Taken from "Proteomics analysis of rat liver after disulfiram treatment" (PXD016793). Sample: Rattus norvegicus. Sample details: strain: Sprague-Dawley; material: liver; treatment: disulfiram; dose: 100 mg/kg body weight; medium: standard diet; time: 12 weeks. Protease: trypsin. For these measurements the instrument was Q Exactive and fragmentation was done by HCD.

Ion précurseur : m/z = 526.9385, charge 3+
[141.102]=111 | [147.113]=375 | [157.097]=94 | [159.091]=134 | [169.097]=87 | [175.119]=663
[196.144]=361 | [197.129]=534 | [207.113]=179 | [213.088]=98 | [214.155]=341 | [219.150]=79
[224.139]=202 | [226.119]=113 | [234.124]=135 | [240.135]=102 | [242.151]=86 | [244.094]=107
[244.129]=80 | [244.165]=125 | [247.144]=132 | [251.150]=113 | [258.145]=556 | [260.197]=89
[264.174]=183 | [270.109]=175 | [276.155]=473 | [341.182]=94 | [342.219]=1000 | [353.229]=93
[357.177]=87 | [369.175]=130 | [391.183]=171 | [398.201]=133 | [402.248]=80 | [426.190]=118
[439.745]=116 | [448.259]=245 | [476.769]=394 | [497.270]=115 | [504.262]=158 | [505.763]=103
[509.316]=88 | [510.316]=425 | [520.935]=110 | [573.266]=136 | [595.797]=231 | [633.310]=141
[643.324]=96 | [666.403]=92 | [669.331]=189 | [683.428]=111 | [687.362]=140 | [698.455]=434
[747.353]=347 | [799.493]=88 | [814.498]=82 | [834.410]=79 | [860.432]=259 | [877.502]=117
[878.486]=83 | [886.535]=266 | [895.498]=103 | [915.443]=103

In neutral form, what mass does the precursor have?
Computed: 1577.794 Da. Method: (m/z − 1.00728) × 3.

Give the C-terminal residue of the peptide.
K, that is, lysine.

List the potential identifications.
QLFSDKLNEIN(+0.98)EK
Confidence: high

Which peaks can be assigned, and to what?
147.113 is y1, 276.155 is y2, 391.183 is y3, 504.262 is y4, 633.310 is y5, 747.353 is y6, 860.432 is y7, 595.797 is y10²⁺, 669.331 is y11²⁺, 242.151 is b2, 258.145 is y2-H2O, 224.139 is b2-H2O, 573.266 is b5-H2O, 643.324 is b11-H2O²⁺, 214.155 is a2, 520.935 is parent-H2O³⁺, 357.177 is int. LNE

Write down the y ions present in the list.
y1, y2, y3, y4, y5, y6, y7, y10 and y11.